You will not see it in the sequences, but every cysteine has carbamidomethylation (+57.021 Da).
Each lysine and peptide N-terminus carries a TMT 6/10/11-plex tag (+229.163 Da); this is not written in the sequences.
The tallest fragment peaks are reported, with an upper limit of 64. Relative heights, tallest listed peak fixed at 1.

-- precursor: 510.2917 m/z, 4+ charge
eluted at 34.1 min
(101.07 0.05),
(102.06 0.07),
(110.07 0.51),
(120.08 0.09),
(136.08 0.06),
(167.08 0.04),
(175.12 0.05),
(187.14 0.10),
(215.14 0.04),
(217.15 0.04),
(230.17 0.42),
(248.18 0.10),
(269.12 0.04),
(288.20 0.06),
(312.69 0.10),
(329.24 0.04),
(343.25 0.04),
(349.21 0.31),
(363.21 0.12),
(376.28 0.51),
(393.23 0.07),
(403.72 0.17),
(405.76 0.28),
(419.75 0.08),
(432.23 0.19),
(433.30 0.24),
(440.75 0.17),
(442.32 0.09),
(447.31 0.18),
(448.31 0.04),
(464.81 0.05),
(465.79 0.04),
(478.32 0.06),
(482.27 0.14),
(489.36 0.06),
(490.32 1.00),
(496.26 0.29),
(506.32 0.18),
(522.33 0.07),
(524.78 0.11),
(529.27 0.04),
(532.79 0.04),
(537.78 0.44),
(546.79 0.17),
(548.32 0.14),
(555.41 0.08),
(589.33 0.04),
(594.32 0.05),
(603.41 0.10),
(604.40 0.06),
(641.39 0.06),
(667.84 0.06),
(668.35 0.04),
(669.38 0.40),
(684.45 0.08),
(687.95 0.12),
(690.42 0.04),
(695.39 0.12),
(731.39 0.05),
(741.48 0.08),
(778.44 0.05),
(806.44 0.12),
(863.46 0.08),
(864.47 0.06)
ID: YLYHGQTLETLGGK
Confidence in the match: very high
Runners-up: none
Molecular formula: C88[13C]8H150N20[15N]2O26; Error: +3.7 ppm; Matched intensity: 62%; Bonds covered: 12 of 13; Protein match: Transforming growth factor-beta-induced protein ig-h3 (TGFBI, Q15582); Stretches of unproven order: L8-E9
Identified fragments:
376.28 → y1
433.30 → y2
217.15 → y2²⁺
490.32 → y3
603.41 → y4
393.23 → b1
506.32 → b2
669.38 → b3
806.44 → b4
403.72 → b4²⁺
863.46 → b5
432.23 → b5²⁺
496.26 → b6²⁺
546.79 → b7²⁺
667.84 → b9²⁺
537.78 → b7-H2O²⁺
594.32 → b8-H2O²⁺
478.32 → a2
641.39 → a3
778.44 → a4
187.14 → internal TL-CO
215.14 → internal TL
101.07 → Imm-Q
102.06 → Imm-E
110.07 → Imm-H
136.08 → Imm-Y
230.17 → cleaved tag

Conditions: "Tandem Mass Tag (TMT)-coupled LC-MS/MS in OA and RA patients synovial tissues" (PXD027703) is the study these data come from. The sample analysed here came from Homo sapiens. Conditions of this sample: run type: fraction series; material: synovial tissue; mixed groups: rheumatoid arthritis pools and osteoarthritis pools; extract: high pH reversed-phase peptide fraction. Digestion protease: trypsin. Mass spectrometer: Q Exactive. Fragmentation method: HCD.